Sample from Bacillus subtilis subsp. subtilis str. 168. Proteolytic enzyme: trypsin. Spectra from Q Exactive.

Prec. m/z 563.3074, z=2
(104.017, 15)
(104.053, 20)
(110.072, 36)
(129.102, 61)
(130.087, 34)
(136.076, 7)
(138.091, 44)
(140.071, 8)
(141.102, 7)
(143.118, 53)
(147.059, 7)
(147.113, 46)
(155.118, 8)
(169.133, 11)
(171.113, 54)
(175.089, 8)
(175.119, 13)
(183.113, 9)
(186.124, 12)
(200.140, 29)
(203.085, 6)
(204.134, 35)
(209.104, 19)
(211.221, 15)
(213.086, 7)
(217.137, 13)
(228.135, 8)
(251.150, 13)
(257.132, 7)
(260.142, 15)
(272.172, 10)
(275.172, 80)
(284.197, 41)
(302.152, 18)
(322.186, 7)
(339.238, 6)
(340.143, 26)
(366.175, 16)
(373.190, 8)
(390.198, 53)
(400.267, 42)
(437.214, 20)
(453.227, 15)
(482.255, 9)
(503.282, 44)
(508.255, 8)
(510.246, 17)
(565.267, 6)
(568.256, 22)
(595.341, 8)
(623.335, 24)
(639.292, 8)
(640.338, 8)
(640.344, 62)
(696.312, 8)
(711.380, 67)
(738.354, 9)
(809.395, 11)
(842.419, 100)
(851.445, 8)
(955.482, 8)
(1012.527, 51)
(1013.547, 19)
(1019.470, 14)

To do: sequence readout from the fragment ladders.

With a charge of 2+, the precursor at m/z 563.3074 amounts to 1124.600 Da as a neutral molecule.

Beginning at water plus a proton (19.018), read the y ions from the C-terminus:
y1 147.113: +128.095 = K
y2 204.134: +57.021 = G
y3 275.172: +71.038 = A
y4 390.198: +115.026 = D
y5 503.282: +113.084 = L/I
y6 640.344: +137.062 = H
y7 711.380: +71.036 = A
y8 842.419: +131.039 = M
y10 1012.527: +170.108 = perhaps A + V, or G + L/I (order unknown)
What remains between the final y ion and the whole peptide (MH+)? 113.08 = L/I

Series: b; read from: N-terminus; start: a proton (1.007):
b2 171.113: +170.106 = perhaps A + V, or G + L/I (order unknown)
b3 284.197: +113.084 = L/I
b? 623.335: +339.138 = an unresolved gap
b? 851.445: +228.110 = perhaps D + L/I, or E + V, or M + P (order unknown)
MH+ - H2O - last b ion: 256.15 = perhaps K + Q (order unknown)

Across the two ladders, b 171.113 to the complement of y 1012.527: 57.03 = G

The peptide IGIMAHIDAGK is the match, with a theoretical mass of 1124.601 Da. The mass differences alone cannot distinguish L from I.

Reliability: near certain, 99%
Fragment annotation:
104.053,immonium M
110.072,immonium H
129.102,y1-H2O
130.087,y1-NH3
143.118,a2
147.113,y1
171.113,b2
175.089,int MA-CO
186.124,y2-H2O
203.085,int MA
204.134,y2
209.104,int AH
251.150,int HI
275.172,y3
284.197,b3
302.152,int GIM
322.186,int AHI
340.143,int MAH
366.175,int HID
373.190,int GIMA
390.198,y4
437.214,int AHID
453.227,int IMAH
503.282,y5
595.341,a6
623.335,b6
640.344,y6
711.380,y7
842.419,y8
851.445,b8
1012.527,y10